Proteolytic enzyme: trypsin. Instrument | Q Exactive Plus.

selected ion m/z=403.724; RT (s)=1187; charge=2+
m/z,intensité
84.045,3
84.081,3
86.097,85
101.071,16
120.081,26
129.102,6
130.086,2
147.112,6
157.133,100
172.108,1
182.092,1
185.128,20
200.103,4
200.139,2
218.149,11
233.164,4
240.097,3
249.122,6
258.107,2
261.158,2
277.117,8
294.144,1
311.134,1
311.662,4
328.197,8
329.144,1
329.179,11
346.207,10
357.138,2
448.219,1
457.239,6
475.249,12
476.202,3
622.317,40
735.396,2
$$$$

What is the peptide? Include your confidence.
ALFEQAK (99%)

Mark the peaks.
147.112,y1
218.149,y2
346.207,y3
475.249,y4
622.317,y5
311.662,y5²⁺
735.396,y6
185.128,b2
129.102,y1-H2O
130.086,y1-NH3
200.139,y2-H2O
328.197,y3-H2O
329.179,y3-NH3
457.239,y4-H2O
157.133,a2
172.108,internal QA-CO
200.103,internal QA
233.164,internal LF-CO
240.097,internal EQ-H2O
249.122,internal FE-CO
258.107,internal EQ
261.158,internal LF
277.117,internal FE
311.134,internal EQA-H2O
329.144,internal EQA
84.045,Imm-E-H2O
84.081,Imm-K-NH3
86.097,Imm-L/I
101.071,Imm-Q
120.081,Imm-F

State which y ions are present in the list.
y1, y2, y3, y4, y5 and y6.

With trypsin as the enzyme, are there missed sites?
None were missed.